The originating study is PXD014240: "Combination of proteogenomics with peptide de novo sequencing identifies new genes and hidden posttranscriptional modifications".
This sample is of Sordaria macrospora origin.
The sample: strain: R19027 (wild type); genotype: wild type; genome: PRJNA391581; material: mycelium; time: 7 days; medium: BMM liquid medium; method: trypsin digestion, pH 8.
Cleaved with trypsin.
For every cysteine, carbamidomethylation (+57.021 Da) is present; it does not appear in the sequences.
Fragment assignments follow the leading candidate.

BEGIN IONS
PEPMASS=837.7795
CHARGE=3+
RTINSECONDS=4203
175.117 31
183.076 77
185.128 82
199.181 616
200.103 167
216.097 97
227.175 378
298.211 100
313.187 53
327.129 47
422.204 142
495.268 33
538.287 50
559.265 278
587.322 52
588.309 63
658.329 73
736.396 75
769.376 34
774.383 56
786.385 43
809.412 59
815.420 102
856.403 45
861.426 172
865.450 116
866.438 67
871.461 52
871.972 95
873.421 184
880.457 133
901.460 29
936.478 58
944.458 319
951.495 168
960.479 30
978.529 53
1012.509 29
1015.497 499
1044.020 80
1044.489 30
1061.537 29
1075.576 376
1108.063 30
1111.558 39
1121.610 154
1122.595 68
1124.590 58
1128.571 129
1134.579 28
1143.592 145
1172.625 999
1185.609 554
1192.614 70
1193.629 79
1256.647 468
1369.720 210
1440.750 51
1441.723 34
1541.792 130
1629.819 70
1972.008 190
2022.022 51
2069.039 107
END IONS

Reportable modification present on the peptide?
Yes (oxidation on M22).

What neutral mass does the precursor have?
2510.317 Da, i.e. (m/z − 1.00728) × 3.

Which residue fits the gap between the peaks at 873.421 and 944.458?
The interval measures 71.037 and matches alanine (A), residue mass 71.037.

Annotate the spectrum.
185.128  int(IA)
199.181  a(2)
200.103  int(AQ)
216.097  int(NT)
227.175  b(2)
298.211  b(3)
313.187  int(IAQ)
422.204  y(3)
495.268  y(4)-CH4SO
559.265  y(4)
658.329  y(5)
769.376  y(6)-NH3
786.385  y(6)
856.403  y(7)-NH3
871.461  y(17)(2+)
873.421  y(7)
880.457  y(8)-CH4SO
944.458  y(8)
951.495  y(9)-CH4SO
1015.497  y(9)
1111.558  y(10)-NH3
1124.590  b(11)-H2O
1128.571  y(10)
1134.579  y(22)-NH3(2+)
1185.609  y(11)
1256.647  y(12)
1369.720  y(13)
1440.750  y(14)
1541.792  y(15)
1972.008  y(19)
2069.039  y(20)-NH3

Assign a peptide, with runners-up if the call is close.
LIAQNTELSTALAGLAASQVHM(ox)QK [0.99]

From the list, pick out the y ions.
y3, y4, y5, y6, y7, y8, y9, y10, y11, y12, y13, y14, y15, y17 and y19.